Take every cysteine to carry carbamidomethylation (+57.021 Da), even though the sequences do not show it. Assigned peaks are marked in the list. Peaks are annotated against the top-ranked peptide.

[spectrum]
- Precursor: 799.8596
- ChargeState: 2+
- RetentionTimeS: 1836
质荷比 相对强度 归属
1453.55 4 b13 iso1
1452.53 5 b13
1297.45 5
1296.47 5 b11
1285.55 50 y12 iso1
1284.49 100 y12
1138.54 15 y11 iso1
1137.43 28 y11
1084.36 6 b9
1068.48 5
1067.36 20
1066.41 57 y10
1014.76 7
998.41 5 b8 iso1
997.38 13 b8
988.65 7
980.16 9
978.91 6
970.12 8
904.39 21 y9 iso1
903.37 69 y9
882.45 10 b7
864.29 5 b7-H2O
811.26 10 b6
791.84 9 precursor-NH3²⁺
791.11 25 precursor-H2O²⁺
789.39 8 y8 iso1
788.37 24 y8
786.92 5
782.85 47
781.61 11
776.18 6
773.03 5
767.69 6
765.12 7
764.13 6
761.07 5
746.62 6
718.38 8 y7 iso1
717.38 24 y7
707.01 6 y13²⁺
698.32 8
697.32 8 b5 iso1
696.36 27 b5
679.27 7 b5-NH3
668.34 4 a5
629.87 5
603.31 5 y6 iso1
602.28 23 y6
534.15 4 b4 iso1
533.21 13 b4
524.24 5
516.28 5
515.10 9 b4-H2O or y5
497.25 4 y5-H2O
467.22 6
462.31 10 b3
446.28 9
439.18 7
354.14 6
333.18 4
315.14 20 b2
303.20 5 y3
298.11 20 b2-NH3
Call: WQFAYN[Deamidated]ADSPDGVK (firm, 99%)
Mods: deamidation on N6
Monoisotopic mass: 1597.7049 Da
Precursor mass error: -0.2 ppm
Share of listed intensity explained: 74%

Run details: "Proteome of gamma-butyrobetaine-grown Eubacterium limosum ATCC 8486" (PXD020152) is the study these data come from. In terms of species, the sample is from Eubacterium limosum. Protease for the digest: trypsin. MS instrument: Orbitrap Fusion. Fragments were measured at unit resolution, so match them within 0.5 m/z.